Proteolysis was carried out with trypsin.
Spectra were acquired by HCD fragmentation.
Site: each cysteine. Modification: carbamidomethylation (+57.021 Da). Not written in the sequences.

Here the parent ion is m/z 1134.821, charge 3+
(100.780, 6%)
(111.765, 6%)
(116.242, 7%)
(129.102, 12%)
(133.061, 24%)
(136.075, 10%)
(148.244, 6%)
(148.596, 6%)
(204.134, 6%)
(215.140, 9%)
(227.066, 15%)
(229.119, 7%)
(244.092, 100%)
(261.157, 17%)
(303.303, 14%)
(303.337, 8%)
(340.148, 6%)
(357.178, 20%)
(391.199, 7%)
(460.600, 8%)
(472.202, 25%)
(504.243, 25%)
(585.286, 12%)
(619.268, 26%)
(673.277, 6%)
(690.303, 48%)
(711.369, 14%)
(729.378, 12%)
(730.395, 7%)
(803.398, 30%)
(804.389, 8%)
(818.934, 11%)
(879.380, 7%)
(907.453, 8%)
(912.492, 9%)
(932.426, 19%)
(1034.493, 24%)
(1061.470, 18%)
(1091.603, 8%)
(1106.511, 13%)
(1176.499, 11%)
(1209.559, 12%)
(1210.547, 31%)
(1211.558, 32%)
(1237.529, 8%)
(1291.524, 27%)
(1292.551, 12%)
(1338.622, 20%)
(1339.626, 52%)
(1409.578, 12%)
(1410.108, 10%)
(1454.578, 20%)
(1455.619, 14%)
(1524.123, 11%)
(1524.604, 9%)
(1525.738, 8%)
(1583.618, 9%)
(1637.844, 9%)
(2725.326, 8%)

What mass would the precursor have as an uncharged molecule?
Multiplying (m/z − 1.00728) by 3 gives a neutral mass of 3401.441 Da.

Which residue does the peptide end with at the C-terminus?
Lysine, written K.

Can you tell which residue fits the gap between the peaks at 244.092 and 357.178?
The difference is 113.086, which corresponds to leucine or isoleucine (L/I), residue mass 113.084.

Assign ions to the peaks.
y2 +GK at 204.134, y3 +G at 261.157, y5 +NE at 504.243, y6 +D at 619.268, y7 +A at 690.303, y8 +I at 803.398, y9 +E at 932.426, y10 +E at 1061.470, y11 +D at 1176.499, y12 +D at 1291.524, y13 +Y at 1454.578, y14 +E at 1583.618, y24^2 at 1409.578, b2 +DQ at 244.092, b3 +L at 357.178, b4 +D at 472.202, b5 +I at 585.286, y1-18 at 129.102, y7-17 at 673.277, b2-17 at 227.066, b3-17 at 340.148, int(LD) at 229.119, int(YNL) at 391.199, imm Y at 136.075

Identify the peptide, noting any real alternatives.
#1 DQLDIDDDLKEYNLEEYDDEEIADNEGGK	99%

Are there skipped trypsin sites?
1: after K10.

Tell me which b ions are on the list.
b2, b3, b4 and b5.